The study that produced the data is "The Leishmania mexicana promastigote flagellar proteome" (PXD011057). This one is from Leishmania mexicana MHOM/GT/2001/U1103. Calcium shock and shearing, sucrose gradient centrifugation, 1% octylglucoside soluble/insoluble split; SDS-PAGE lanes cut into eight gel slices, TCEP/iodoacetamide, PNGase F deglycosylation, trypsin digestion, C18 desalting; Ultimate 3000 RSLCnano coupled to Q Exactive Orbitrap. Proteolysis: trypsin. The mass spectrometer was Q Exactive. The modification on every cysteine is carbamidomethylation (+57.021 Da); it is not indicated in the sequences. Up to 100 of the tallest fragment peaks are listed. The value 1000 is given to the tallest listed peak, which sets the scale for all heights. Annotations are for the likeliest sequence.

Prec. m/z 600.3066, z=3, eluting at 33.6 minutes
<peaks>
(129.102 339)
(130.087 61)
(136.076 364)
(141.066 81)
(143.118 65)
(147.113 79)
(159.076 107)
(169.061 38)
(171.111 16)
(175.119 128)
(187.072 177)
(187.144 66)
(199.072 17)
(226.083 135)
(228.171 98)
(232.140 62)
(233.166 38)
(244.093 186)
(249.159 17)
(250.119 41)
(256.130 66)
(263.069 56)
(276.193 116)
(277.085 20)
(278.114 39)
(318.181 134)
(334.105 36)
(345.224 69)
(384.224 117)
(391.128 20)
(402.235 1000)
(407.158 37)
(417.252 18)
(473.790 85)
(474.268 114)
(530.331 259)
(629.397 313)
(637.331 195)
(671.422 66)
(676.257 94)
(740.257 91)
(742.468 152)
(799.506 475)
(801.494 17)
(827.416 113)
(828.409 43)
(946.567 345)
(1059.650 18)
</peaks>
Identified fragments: 147.113 (y1); 402.235 (y4); 530.331 (y5); 629.397 (y6); 799.506 (y8); 946.567 (y9); 473.790 (y9^2+); 1059.650 (y10); 187.072 (b2); 334.105 (b3); 740.257 (b6); 129.102 (y1-18); 130.087 (y1-17); 384.224 (y4-18); 169.061 (b2-18); 676.257 (b6-64); 159.076 (a2); 143.118 (internal GI-28); 171.111 (internal GI); 226.083 (internal EN-18); 228.171 (internal VK); 244.093 (internal EN); 250.119 (internal NY-28); 256.130 (internal PGT); 263.069 (internal DM(+15.99)); 277.085 (internal M(+15.99)E); 278.114 (internal NY); 318.181 (internal LFG); 391.128 (internal M(+15.99)EN); 407.158 (internal ENY); 417.252 (internal FGIV); 136.076 (immonium Y)
Assignment: ADM(+15.99)ENYLFGIVKPGTK [very high]
Elemental formula: C81H127N19O25S
Calculated monoisotopic mass: 1797.8971 Da
Mass error: +0.5 ppm
Bond coverage: 9 of 15
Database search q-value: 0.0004
Protein: methionine--tRNA ligase (LMXM_21_0810, E9AV49)
Position in protein: 704-719
Measured neutral mass: 1797.898 Da
Order taken from the database: A1-D2, E4-Y6, G9-I10, P13-T15